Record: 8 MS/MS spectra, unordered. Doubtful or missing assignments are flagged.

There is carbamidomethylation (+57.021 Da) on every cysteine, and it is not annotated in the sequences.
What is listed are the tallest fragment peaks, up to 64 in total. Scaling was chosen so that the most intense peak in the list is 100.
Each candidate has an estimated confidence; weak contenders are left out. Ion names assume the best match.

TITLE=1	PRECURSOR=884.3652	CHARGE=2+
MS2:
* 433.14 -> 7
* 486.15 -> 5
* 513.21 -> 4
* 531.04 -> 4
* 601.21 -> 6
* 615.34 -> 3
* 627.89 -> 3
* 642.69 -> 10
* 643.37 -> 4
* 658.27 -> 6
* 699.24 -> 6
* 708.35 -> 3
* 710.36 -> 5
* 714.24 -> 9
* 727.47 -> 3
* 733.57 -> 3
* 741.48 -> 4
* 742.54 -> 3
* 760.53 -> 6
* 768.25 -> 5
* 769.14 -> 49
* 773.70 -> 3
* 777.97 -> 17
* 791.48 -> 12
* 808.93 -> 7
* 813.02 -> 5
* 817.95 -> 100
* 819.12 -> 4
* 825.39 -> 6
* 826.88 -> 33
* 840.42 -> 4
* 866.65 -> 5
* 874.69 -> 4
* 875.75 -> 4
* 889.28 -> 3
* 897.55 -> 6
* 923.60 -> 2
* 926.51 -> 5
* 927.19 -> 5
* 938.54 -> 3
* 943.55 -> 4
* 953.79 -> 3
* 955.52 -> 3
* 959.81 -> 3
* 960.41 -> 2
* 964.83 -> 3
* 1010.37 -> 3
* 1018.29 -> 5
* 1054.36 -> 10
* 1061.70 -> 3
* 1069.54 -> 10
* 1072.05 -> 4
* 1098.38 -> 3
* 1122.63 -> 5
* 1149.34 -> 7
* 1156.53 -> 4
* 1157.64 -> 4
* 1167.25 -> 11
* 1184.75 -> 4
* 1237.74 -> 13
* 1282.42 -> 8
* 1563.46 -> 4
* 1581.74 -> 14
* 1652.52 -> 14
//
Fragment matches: [(486.15, "y5+"), (714.24, "y7+ +LD"), (955.52, "y9+ +LQ"), (1237.74, "y13+"), (531.04, "b4+"), (699.24, "b6+ +PA"), (813.02, "b8+ +GG"), (1054.36, "b10+ +LQ"), (1167.25, "b11+ +L"), (1282.42, "b12+ +D"), (1581.74, "b15+ +GNQ"), (1652.52, "b16+ +A"), (825.39, "y8-NH3+"), (938.54, "y9-NH3+"), (1122.63, "y12-H2O+"), (433.14, "b4-H3PO4+"), (513.21, "b4-H2O+"), (658.27, "b7-H3PO4+"), (1149.34, "b11-H2O+"), (1563.46, "b15-H2O+"), (1069.54, "y11+ or b11-H3PO4+")]
Match: TM[Oxidation]DS[Phospho]PAGGLQLDGNQAP
Probability: 85%
Also possible: T[Phospho]M[Oxidation]DSPAGGLQLDGNQAP - 10%
Localization is not certain.
Share of listed intensity explained: 29%
Backbone bonds with an ion: 8 of 16
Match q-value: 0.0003

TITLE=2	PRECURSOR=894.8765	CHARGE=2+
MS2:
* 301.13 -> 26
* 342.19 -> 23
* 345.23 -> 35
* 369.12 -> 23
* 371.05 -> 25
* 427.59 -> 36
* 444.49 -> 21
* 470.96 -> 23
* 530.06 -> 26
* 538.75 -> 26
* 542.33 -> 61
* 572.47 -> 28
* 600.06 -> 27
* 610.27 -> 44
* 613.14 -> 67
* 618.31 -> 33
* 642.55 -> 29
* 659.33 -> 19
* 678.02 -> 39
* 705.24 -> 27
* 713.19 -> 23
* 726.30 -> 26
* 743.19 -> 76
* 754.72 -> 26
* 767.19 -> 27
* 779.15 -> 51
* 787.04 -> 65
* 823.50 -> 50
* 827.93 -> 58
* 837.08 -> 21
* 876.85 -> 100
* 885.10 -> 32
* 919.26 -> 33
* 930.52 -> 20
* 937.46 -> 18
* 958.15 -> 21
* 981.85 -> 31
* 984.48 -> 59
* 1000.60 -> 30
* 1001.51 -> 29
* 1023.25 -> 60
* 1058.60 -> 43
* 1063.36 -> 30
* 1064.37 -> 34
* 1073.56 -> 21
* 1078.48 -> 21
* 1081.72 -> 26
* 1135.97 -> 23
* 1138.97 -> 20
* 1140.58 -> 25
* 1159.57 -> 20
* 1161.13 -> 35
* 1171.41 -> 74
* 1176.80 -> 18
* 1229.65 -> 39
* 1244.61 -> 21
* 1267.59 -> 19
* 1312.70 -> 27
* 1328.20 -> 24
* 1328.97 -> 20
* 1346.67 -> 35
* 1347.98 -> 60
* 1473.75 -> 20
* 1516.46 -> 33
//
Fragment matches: [(342.19, "y2+ +S[Phospho]R"), (542.33, "y4+ +VT"), (726.30, "y6+ +LA"), (1001.51, "y8+ +CD"), (1171.41, "y10+ +GL"), (787.04, "y14++"), (618.31, "b6+"), (1063.36, "b10+"), (1346.67, "b13+ +LAV"), (345.23, "y3-H3PO4+"), (1073.56, "y10-H3PO4+"), (930.52, "b9-H2O+"), (1159.57, "b11-NH3+")]
Match: ESTANDGLCDLAVTS[Phospho]R
Probability: 75%
Also possible: ESTANDGLCDLAVT[Phospho]SR - 20%
Localization is not certain.

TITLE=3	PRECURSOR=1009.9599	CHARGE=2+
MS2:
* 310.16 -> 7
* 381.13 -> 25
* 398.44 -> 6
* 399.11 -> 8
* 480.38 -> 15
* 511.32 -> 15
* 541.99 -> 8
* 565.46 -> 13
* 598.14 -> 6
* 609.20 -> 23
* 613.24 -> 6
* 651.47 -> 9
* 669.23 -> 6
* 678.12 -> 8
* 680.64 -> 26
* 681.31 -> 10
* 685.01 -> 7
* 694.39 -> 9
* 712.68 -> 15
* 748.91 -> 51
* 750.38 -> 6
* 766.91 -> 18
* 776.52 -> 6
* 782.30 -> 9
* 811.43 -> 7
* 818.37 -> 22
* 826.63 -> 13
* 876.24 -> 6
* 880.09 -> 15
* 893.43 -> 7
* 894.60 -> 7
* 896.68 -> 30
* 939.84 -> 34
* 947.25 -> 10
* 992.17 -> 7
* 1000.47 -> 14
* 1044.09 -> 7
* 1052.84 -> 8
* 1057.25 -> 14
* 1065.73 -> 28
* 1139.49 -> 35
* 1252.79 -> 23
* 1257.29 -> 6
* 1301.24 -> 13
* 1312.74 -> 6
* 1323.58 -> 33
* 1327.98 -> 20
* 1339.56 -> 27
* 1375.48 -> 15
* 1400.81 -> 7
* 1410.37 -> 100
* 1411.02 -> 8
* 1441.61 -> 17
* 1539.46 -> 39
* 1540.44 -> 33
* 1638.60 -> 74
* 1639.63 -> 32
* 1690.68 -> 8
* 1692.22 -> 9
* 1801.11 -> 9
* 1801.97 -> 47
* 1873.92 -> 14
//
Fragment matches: [(381.13, "y3+ +YAK"), (480.38, "y4+ +V"), (811.43, "y7+ +MAE"), (1139.49, "y10+ +EAQ"), (1252.79, "y11+ +L"), (1323.58, "y12+ +A"), (1690.68, "y15+ +S[Phospho]LS"), (880.09, "b8+"), (1339.56, "b12+"), (1539.46, "b14+ +AE"), (1638.60, "b15+ +V"), (1801.97, "b16+ +Y"), (896.68, "y17-H3PO4++"), (511.32, "b5-H3PO4+"), (598.14, "b6-H3PO4+"), (678.12, "b6-H2O+"), (669.23, "b7-H3PO4+"), (750.38, "b7-NH3+"), (782.30, "b8-H3PO4+"), (1312.74, "b13-H3PO4+"), (1441.61, "b14-H3PO4+"), (609.20, "b5+ or y5+"), (1410.37, "b13+ or y13+"), (1540.44, "b14+ M+1"), (1639.63, "b15+ M+1")]
Match: [Acetyl]-SQAS[Phospho]LSALEAQMAEVYAK
Probability: 55%
Also possible: [Acetyl]-S[Phospho]QASLSALEAQMAEVYAK - 40%
Localization is not certain.

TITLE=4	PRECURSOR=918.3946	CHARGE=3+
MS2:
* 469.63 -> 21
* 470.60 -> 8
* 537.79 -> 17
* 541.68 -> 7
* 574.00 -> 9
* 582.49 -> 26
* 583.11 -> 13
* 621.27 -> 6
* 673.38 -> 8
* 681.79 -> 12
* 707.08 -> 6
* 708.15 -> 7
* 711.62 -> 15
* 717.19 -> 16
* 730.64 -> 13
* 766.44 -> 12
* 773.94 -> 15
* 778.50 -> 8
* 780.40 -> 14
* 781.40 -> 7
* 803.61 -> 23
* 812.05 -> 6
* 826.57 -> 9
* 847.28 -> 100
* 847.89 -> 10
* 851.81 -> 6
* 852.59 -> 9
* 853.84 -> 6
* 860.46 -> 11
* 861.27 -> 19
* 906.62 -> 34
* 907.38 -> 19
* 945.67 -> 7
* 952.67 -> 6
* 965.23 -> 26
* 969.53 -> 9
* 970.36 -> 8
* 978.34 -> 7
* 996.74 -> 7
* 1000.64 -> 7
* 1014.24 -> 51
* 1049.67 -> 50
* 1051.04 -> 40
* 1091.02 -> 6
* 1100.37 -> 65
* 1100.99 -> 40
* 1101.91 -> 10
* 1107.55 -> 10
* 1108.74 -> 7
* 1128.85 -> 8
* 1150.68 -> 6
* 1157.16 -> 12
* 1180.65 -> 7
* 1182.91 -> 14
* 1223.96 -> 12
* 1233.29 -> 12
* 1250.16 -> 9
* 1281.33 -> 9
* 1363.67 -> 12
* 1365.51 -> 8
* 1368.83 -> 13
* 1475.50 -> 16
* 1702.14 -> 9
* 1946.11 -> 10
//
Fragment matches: [(711.62, "y6+"), (582.49, "y10++"), (730.64, "y12++ +S[Phospho]E"), (978.34, "y16++"), (1014.24, "y17++ +A"), (1049.67, "y18++ +A"), (1100.37, "y19++ +T"), (1182.91, "b21++"), (717.19, "y13-H3PO4++"), (847.28, "y14-H2O++"), (969.53, "y16-H2O++"), (965.23, "y17-H3PO4++"), (1000.64, "y18-H3PO4++"), (1051.04, "y19-H3PO4++"), (1091.02, "y19-H2O++"), (1100.99, "y20-H3PO4++"), (780.40, "b8-H2O+"), (1363.67, "b13-H3PO4+")]
Match: QQAQVTAAEDT[Phospho]AS[Phospho]EPEPEPKPVDR
Probability: 85%
Share of listed intensity explained: 51%
Backbone bonds with an ion: 8 of 23
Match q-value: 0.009

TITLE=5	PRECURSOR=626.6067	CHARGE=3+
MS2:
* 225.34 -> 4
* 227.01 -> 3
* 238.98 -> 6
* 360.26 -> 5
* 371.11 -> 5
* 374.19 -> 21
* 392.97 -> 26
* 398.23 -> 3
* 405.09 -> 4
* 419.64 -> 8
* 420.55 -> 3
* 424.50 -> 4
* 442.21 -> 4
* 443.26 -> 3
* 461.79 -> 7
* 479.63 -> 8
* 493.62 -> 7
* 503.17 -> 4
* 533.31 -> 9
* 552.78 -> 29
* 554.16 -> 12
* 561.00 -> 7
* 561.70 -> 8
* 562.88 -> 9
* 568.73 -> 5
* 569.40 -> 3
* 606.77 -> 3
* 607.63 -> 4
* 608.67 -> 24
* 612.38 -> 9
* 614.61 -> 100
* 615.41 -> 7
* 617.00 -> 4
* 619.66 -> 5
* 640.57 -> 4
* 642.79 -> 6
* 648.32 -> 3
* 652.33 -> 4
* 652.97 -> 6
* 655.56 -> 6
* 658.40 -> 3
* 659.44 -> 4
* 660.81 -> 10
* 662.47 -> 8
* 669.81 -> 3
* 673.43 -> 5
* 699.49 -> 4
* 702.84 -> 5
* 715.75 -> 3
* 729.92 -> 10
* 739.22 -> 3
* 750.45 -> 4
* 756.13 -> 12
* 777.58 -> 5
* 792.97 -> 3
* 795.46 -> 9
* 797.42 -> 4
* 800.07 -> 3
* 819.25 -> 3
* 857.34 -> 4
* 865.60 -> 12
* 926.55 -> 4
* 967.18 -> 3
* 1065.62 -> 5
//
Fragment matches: [(533.31, "y5+"), (648.32, "y6+ +D"), (795.46, "y7+ +F"), (561.70, "y10++ +PET"), (612.38, "y11++ +T"), (669.81, "y12++ +D"), (756.13, "b7+"), (729.92, "b13++"), (552.78, "y10-H2O++"), (660.81, "y12-H2O++"), (442.21, "b5-H3PO4+"), (658.40, "b7-H3PO4+")]
Match: ATS[Phospho]SIDTPETFDLSADK
Probability: 35%
Also possible: ATSS[Phospho]IDTPETFDLSADK - 30%; AT[Phospho]SSIDTPETFDLSADK - 20%; ATSSIDT[Phospho]PETFDLSADK - 5%
Localization is not certain.

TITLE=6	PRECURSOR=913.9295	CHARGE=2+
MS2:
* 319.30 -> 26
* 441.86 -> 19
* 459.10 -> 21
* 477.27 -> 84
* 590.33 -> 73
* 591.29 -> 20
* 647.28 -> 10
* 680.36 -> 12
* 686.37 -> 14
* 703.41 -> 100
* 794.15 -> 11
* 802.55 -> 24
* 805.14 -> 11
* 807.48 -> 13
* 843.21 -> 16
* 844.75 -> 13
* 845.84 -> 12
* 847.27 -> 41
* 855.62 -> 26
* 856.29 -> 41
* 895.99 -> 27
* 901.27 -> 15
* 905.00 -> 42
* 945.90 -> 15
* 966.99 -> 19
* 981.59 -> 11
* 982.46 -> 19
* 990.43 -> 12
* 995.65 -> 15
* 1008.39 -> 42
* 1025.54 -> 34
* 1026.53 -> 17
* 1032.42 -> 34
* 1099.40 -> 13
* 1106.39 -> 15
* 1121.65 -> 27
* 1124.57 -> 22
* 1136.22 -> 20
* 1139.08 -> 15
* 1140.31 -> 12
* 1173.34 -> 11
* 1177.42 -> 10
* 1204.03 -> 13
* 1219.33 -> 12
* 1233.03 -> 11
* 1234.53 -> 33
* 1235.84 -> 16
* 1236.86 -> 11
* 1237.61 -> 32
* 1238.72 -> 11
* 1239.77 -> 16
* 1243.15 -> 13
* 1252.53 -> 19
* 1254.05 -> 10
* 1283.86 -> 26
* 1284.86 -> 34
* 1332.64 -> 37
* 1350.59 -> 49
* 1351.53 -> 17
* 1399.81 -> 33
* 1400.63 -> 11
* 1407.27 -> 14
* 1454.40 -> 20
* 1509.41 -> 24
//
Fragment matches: [(319.30, "y3+ +GSR"), (477.27, "y5+ +GT"), (590.33, "y6+ +L"), (703.41, "y7+ +L"), (802.55, "y8+ +V"), (1032.42, "y10+ +DD"), (1399.81, "y13+ +S[Phospho]SL"), (1025.54, "b10+"), (1124.57, "b11+ +V"), (1237.61, "b12+ +L"), (1350.59, "b13+ +L"), (686.37, "y7-NH3+"), (1106.39, "b11-H2O+"), (1332.64, "b13-H2O+"), (905.00, "prec-H2O++"), (591.29, "y6+ M+1"), (1238.72, "b12+ M+1"), (1351.53, "b13+ M+1"), (1400.63, "y13+ M+1")]
Match: ALDGAS[Phospho]SLDDVLLGTGSR
Probability: 50%
Also possible: ALDGASS[Phospho]LDDVLLGTGSR - 45%
Localization is not certain.

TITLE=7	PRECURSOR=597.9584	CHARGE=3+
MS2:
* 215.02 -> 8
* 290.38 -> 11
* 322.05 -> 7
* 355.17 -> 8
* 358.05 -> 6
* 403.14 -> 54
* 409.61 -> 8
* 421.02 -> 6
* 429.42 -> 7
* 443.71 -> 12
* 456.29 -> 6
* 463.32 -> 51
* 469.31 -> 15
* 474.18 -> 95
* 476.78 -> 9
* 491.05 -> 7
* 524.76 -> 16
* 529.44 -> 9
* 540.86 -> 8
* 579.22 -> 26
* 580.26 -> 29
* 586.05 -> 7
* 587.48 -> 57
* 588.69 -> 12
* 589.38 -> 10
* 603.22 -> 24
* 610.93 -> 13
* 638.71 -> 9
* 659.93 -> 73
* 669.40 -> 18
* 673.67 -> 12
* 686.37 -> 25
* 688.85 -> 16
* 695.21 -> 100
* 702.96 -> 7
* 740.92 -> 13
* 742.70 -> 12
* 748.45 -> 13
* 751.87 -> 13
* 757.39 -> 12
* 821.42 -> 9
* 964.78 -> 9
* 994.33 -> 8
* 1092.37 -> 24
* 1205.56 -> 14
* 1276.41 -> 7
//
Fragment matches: [(403.14, "y3+ +LDR"), (474.18, "y4+ +A"), (587.48, "y5+ +L"), (757.39, "y7+ +GL"), (463.32, "y9++ +PA"), (1092.37, "b13+"), (1205.56, "b14+ +L"), (603.22, "b14++"), (659.93, "b15++ +L"), (695.21, "b16++ +A"), (751.87, "b17++ +L"), (456.29, "y4-H2O+"), (469.31, "b12-H3PO4++"), (994.33, "b13-H3PO4+"), (610.93, "b15-H3PO4++"), (686.37, "b16-H2O++"), (702.96, "b17-H3PO4++"), (742.70, "b17-H2O++")]
Match: TAGGGS[Phospho]ADLGPAGLLALDR
Probability: 45%
Also possible: T[Phospho]AGGGSADLGPAGLLALDR - 45%
Localization is not certain.

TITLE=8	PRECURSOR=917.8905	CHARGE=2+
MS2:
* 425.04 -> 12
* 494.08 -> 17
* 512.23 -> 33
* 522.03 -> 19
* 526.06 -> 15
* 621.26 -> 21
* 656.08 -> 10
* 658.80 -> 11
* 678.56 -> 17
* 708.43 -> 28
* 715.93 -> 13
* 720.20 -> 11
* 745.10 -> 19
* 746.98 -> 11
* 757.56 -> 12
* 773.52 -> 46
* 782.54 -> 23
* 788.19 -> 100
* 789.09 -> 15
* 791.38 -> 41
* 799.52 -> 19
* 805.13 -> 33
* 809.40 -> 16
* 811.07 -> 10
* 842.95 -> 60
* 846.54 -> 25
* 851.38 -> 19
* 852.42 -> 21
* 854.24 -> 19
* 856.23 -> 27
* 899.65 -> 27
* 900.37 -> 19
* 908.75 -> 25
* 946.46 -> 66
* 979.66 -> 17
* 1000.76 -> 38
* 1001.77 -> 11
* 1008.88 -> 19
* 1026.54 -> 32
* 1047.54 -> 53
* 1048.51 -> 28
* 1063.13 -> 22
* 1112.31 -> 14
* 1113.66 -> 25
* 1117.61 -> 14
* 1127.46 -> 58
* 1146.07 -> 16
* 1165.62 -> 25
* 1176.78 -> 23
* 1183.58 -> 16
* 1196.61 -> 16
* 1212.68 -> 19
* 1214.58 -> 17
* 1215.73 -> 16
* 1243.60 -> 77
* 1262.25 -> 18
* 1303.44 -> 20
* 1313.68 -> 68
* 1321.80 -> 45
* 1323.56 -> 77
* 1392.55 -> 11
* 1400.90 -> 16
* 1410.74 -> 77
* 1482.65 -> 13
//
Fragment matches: [(621.26, "y6+"), (946.46, "y9+ +PEV"), (1127.46, "y10+ +T[Phospho]"), (1323.56, "y12+ +PV"), (1410.74, "y13+ +S"), (512.23, "b5+"), (708.43, "b7+ +PV"), (1214.58, "b11+"), (1313.68, "b12+ +V"), (791.38, "b8-H3PO4+"), (1196.61, "b11-H2O+")]
Match: QQPASPVT[Phospho]PEVVSDADD
Probability: 70%
Also possible: QQPAS[Phospho]PVTPEVVSDADD - 25%
Localization is not certain.

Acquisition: Peptides were produced with trypsin as the protease. MS instrument: LTQ Orbitrap. Fragment tolerance: 0.5 m/z.